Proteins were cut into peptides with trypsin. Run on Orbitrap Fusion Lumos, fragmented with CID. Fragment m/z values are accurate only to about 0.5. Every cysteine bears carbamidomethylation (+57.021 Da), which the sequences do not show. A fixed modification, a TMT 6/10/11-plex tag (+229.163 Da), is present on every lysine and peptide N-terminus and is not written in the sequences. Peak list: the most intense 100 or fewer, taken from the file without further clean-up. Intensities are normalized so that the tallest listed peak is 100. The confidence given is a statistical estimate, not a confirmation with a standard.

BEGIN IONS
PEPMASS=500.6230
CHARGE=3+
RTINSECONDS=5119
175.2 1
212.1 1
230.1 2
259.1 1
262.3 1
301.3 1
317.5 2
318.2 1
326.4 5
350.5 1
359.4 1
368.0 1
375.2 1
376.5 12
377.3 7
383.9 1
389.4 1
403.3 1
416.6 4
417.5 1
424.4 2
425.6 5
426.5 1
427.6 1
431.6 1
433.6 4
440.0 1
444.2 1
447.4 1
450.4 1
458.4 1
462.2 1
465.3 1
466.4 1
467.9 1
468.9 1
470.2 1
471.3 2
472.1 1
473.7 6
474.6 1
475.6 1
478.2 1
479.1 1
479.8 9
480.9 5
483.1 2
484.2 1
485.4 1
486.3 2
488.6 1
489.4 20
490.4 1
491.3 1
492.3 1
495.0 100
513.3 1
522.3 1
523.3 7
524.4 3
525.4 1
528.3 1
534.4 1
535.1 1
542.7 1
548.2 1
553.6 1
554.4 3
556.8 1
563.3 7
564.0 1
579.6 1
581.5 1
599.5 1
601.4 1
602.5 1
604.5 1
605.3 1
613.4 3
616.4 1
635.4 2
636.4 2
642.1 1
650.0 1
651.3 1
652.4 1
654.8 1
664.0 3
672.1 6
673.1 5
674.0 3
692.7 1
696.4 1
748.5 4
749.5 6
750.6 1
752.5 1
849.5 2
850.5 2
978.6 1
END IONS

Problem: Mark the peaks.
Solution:
523.3  y2 +M(+15.99)K
326.4  y3^2 +Q
433.6  y5^2 +LT
748.5  b4
425.6  b5^2 +T
489.4  b6^2 +Q
376.5  y1 or y4^2
495.0  prec-H2O^3
524.4  y2 13C

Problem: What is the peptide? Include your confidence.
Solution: YELLTQM(+15.99)K, very high